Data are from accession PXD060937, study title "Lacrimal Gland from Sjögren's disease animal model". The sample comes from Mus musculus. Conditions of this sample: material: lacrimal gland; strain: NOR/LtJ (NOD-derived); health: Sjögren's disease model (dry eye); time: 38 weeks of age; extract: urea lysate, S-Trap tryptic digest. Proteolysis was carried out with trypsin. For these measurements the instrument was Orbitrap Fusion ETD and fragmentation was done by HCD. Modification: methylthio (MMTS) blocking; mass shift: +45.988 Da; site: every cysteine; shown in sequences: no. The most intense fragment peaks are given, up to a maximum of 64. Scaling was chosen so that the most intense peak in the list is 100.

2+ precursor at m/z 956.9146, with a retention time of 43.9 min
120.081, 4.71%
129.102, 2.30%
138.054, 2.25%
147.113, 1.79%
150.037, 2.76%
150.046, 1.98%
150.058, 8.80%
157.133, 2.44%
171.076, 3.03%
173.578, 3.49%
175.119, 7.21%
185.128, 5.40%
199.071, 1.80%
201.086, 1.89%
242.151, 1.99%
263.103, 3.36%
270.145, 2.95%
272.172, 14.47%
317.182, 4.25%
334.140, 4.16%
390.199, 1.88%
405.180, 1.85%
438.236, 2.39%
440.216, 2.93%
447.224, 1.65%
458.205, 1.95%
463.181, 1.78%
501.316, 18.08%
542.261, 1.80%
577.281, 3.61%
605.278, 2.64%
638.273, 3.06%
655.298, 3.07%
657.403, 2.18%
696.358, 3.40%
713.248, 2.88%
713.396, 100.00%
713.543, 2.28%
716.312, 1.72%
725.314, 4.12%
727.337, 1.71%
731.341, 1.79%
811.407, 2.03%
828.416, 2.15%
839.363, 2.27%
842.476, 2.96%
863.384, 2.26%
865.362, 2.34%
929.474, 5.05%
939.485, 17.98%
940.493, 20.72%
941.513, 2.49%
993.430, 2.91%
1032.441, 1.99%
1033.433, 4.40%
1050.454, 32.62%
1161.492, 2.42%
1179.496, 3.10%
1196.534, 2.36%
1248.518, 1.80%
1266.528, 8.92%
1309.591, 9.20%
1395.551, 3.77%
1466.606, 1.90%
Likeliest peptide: IAFDAESEPNNSSGSMEK - near certain
Modified residues: none; Precursor mass error: -0.5 ppm; Intensity explained: 24%; Backbone bonds with an ion: 8 of 17; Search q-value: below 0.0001; Protein: Engulfment and cell motility protein 1 (Elmo1, Q8BPU7); Taxon: Mus musculus
Fragment annotation: imm(F) = 120.081, y_1-H2O = 129.102, y_1 = 147.113, a_2 = 157.133, b_2 = 185.128, int(AFD) = 334.140, int(AFDA) = 405.180, b_4 = 447.224, int(FDAE) = 463.181, y_7 = 725.314, y_8 = 839.363, b_8 = 863.384, y_10-H2O = 1032.441, y_10-NH3 = 1033.433, y_10 = 1050.454, y_11-H2O = 1161.492, y_11 = 1179.496, y_12-H2O = 1248.518, y_12 = 1266.528, y_14 = 1466.606